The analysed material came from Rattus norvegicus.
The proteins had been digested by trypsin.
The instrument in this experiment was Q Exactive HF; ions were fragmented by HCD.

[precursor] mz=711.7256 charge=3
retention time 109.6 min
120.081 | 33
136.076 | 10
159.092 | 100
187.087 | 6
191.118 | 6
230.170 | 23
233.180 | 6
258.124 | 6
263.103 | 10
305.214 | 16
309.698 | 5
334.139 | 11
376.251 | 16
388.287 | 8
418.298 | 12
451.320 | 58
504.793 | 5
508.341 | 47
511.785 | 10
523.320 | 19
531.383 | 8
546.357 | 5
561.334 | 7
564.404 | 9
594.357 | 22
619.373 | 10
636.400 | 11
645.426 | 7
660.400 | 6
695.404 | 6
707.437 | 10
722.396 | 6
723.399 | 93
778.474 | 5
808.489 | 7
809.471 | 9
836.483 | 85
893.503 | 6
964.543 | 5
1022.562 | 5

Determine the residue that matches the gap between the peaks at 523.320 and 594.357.
The distance between the peaks is 71.037, which fits the residue mass of alanine (A), 71.037.

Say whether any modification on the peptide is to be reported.
Yes. Modification list: a TMTpro tag on the N-terminus and a TMTpro tag on K14.

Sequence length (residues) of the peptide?
14 residues.

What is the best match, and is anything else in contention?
{"(+304.21)-AFAELWAFDAAQGK(+304.21)": "99%"}

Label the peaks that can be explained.
159.09 → W immonium
723.40 → b4
836.48 → b5
451.32 → y1
508.34 → y2
120.08 → F immonium
594.36 → b3
523.32 → b2
305.21 → intact tag
376.25 → b1
636.40 → y3
334.14 → int AFD
707.44 → y4
619.37 → y3-NH3
263.10 → int FD
511.79 → y7-H2O++
808.49 → a5
893.50 → y6
695.40 → a4
258.12 → int WA
1022.56 → b6
778.47 → y5